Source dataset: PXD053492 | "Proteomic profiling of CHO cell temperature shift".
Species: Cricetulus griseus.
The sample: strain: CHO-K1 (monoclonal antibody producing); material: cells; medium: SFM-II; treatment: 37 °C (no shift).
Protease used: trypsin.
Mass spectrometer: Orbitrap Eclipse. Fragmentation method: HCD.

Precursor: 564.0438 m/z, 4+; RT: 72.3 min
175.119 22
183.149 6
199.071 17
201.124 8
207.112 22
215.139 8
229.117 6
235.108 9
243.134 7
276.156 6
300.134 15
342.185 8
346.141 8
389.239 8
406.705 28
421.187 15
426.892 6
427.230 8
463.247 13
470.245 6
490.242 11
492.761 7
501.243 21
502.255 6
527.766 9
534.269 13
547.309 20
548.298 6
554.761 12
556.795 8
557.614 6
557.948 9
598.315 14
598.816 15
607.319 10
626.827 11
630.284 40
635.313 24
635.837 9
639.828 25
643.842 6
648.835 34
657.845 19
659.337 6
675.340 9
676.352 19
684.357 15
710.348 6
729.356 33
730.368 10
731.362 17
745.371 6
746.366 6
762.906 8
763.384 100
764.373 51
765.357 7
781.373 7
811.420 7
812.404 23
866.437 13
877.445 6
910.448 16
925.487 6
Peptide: IRLEAYHTQTTPLVEYYR [secure, 99%]
Calculated monoisotopic mass: 2252.1590 Da; Precursor mass error: -5.7 ppm; Intensity explained: 29%; Bonds covered: 9 of 17; Residues the ladder does not order: I1-A5, Y6-T8, P12-L13
What each peak is: [(630.284, "y4"), (648.835, "b11-H2O 2+"), (729.356, "y5"), (175.119, "y1"), (501.243, "y3"), (657.845, "b11 2+"), (598.816, "b10-NH3 2+"), (598.315, "b10-H2O 2+"), (866.437, "b7-NH3"), (607.319, "b10 2+"), (557.948, "y13 3+ iso1"), (762.906, "b13 2+"), (556.795, "b9 2+"), (492.761, "b8 2+"), (557.614, "y13 3+"), (470.245, "y7 2+"), (745.371, "y12-H2O 2+")]